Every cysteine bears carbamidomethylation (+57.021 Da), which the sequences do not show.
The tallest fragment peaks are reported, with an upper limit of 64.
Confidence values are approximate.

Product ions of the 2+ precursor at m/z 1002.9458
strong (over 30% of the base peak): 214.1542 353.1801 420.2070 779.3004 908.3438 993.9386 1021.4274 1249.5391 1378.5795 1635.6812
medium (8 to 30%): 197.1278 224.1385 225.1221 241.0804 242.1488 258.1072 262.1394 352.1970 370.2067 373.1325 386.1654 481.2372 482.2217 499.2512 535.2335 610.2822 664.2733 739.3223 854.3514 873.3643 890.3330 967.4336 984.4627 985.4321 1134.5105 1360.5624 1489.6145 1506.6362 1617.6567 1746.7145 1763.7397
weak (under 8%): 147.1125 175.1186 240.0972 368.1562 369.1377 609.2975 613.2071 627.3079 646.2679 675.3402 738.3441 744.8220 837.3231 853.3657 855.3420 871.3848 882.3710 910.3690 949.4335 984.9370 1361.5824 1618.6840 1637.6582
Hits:
#1 QLQEQEDLLEDEDGTDK (confidence 99%)
Modified residues: none
Chemical formula: C81H129N21O38
Mass error: -1.8 ppm
Matched intensity: 89%
Residues the ladder does not order: Q1-L2, G14-T15
Fragment matches: p-18^2+ 993.9386; y(8) 908.3438; y(9) 1021.4274; y(11) 1249.5391; b(3)-17 353.1801; y(12) 1378.5795; y(7) 779.3004; y(14) 1635.6812; y(4) 420.2070; a(2) 214.1542; y(10) 1134.5105; internal-QE 258.1072; b(2) 242.1488; b(4)-17 482.2217; y(6) 664.2733; y(13) 1506.6362; b(3) 370.2067; b(7)-17 854.3514; b(6)-17 739.3223; y(5) 535.2335; y(13)-17 1489.6145; b(5)-17 610.2822; y(15)-18^2+ 873.3643; b(4) 499.2512; y(8)-18 890.3330; b(2)-17 225.1221; y(15) 1763.7397; y(15)-17 1746.7145; b(8)-17 967.4336; internal-QEQ 386.1654; b(4)-18 481.2372; b(3)-18 352.1970; b(2)-18 224.1385; y(2) 262.1394; y(14)-18 1617.6567; y(12)-18 1360.5624; internal-QED 373.1325; b(8) 984.4627; b(7)-18 853.3657; internal-QE-18 240.0972; y(15)^2+ 882.3710; y(1) 147.1125; b(5) 627.3079; b(5)-18 609.2975; internal-QEQ-18 368.1562; b(6)-18 738.3441; y(13)-18^2+ 744.8220; y(6)-18 646.2679

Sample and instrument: Sample conditions: organism: Synechococcus; treatment: cyanophage infection. Digest: trypsin. Measured on Q Exactive (HCD).